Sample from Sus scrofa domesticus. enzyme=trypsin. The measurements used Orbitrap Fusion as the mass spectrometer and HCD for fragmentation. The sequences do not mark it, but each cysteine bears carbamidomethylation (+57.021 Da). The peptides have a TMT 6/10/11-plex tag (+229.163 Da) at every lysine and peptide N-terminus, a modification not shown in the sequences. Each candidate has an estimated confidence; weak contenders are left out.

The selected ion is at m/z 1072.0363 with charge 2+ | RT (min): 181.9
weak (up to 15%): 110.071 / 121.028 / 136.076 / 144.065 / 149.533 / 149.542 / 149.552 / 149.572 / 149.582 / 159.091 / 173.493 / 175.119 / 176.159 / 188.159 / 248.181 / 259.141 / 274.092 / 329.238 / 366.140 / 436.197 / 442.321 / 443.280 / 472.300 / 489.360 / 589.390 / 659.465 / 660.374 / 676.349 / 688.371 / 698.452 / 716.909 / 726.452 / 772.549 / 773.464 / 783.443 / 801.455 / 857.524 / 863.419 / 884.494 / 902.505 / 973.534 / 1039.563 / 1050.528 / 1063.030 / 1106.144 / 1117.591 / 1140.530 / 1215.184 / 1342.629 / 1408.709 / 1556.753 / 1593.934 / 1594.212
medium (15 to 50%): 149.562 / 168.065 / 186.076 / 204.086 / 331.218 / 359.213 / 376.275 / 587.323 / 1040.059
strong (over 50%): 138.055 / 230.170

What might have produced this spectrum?
ELDTLTTNYQWLCTR
Est. probability: 0.99
Alternative assignments: none close

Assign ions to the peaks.
175.12 -> y1, 436.20 -> y3, 863.42 -> y6, 1140.53 -> y8, 1342.63 -> y10, 1556.75 -> y12, 359.21 -> b1, 472.30 -> b2, 587.32 -> b3, 688.37 -> b4, 801.46 -> b5, 902.51 -> b6, 1117.59 -> b8, 1408.71 -> b10, 259.14 -> y2-NH3, 783.44 -> b5-H2O, 884.49 -> b6-H2O, 331.22 -> a1, 660.37 -> a4, 773.46 -> a5, 1063.03 -> prec-H2O²⁺, 136.08 -> immonium Y, 159.09 -> immonium W, 230.17 -> cleaved tag

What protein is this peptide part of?
Dystrophin (DMD, Q5GN48), residues 1235 to 1249 (other genes whose proteins hold it: 8).